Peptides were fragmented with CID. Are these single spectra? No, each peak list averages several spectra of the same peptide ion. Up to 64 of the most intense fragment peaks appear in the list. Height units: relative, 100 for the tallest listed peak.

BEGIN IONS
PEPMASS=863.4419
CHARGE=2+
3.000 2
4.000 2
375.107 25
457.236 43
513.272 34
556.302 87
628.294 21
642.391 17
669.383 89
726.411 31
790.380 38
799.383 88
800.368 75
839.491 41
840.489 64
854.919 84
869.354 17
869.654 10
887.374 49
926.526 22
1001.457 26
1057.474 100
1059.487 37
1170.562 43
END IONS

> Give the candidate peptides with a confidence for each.
KAGAEVIGISGDDAASHK (0.99)

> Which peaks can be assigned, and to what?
[(375.107, "int(SGDD)"), (457.236, "b5"), (513.272, "y5"), (556.302, "b6"), (628.294, "y6"), (669.383, "b7"), (726.411, "b8"), (790.380, "b17^2+"), (799.383, "y17^2+"), (839.491, "b9"), (854.919, "p-NH3^2+"), (869.354, "y9-H2O"), (887.374, "y9"), (926.526, "b10"), (1057.474, "y11"), (1170.562, "y12")]

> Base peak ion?
m/z 1057.474 is labelled y11, which refers to the last 11 residues (GISGDDAASHK), charge 1+.